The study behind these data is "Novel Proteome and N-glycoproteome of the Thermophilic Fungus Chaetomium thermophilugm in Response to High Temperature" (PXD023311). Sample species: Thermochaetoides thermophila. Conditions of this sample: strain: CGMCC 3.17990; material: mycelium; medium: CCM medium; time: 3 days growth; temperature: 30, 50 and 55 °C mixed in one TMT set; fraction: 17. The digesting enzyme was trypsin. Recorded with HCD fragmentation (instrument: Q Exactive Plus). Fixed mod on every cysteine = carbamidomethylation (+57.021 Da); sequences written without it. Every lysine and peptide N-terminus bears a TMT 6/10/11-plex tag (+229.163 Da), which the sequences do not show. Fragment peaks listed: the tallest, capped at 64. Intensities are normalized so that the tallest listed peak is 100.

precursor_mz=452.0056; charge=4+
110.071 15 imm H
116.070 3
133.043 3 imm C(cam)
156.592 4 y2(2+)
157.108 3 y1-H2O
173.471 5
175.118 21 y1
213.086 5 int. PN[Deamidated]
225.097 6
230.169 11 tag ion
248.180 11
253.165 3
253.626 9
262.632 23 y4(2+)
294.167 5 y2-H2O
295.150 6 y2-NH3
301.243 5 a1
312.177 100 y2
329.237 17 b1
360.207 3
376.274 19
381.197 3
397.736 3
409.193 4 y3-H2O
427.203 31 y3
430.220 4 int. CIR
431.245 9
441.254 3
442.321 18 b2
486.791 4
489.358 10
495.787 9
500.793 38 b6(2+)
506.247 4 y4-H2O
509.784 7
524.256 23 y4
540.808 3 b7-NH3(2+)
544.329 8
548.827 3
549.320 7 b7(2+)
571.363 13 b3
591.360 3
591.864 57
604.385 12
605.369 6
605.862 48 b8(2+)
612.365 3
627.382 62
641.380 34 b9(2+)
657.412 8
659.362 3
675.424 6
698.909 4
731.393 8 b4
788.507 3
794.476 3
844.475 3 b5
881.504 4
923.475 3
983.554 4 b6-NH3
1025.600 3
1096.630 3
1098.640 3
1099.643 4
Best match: VLECIRPLAPN[Deamidated]HR
Estimated confidence: 0.99
Runners-up: none in contention
Formula: C76[13C]4H134N23[15N]O21S
Intensity explained: 60%
Cleavages seen: 12 of 12
Source protein: trimethyllysine dioxygenase (CTHT_0067480, G0SGT3)
Location: 96-108
Neutral mass: 1803.993 Da